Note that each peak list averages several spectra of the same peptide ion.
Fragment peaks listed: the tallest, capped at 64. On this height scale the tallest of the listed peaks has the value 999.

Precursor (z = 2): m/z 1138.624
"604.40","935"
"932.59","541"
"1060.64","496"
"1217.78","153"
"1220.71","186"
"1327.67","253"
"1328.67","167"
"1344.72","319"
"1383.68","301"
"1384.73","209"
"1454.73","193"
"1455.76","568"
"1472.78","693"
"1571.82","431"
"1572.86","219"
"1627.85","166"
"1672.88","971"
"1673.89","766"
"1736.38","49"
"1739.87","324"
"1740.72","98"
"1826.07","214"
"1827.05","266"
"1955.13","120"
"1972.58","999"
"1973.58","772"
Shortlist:
1. (+304.21)-EAVTVQQC(+57.02)YIELSK(+304.21) (confidence 0.99)
Molecular formula: C86[13C]14H166N24[15N]2O31S
Calculated monoisotopic mass: 2275.2343 Da
Bond coverage: 7 of 13
Species: Arabidopsis thaliana
Fragment ions:
604.40 → b(3)
932.59 → b(6)
1060.64 → b(7)
1220.71 → b(8)
1327.67 → y(8)-NH3
1328.67 → y(8)-NH3 isotope
1344.72 → y(8)
1383.68 → b(9)
1384.73 → b(9) isotope
1454.73 → y(9)-H2O
1455.76 → y(9)-NH3
1472.78 → y(9)
1571.82 → y(10)
1572.86 → y(10) isotope
1672.88 → y(11)
1673.89 → y(11) isotope
1826.07 → b(13) or y(13)-NH3

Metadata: The sample under study is from Arabidopsis thaliana. The peptide ions were fragmented by CID. The fragment scans are low resolution (about ±0.5 m/z).